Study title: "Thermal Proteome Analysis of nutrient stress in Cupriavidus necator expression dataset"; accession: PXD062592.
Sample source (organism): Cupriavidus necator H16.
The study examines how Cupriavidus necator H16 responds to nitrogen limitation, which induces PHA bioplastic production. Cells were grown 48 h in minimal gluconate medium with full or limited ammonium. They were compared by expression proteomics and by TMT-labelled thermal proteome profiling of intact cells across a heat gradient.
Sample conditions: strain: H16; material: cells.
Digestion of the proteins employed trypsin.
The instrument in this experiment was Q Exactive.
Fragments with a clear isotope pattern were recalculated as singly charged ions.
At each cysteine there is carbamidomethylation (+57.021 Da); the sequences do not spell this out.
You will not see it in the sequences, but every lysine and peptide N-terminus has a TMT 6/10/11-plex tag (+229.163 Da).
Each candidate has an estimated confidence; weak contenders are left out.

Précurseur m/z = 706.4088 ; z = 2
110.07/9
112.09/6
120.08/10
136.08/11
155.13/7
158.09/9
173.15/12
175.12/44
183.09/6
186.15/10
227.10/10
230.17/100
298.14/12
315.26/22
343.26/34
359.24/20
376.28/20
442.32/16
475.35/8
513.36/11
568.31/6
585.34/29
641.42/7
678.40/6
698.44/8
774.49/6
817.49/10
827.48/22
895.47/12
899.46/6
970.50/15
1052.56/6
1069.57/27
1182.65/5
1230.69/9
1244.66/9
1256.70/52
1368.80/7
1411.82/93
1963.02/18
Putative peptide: IVAQGEPEALR
Probability correct: 99%
Other candidates: nothing close
Modifications: only the fixed ones
Molecular formula: C59[13C]4H107N16[15N]O19
Precursor error: -0.2 ppm
Backbone bonds with an ion: 8 of 10
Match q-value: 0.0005
Taxon: Cupriavidus necator
Precursor neutral mass: 1410.803 Da
Residues the ladder does not order: P7-E8, A9-L10
Labelled peaks: imm. R-17 (112.09), y1-17 (158.09), y1 (175.12), whole tag (230.17), PEA internal (298.14), a1 (315.26), b1 (343.26), y3 (359.24), b2 (442.32), b3 (513.36), y5-17 (568.31), y5 (585.34), b4 (641.42), b5 (698.44), b6 (827.48), y8 (899.46), y9 (970.50), y10 (1069.57), prec (1411.82)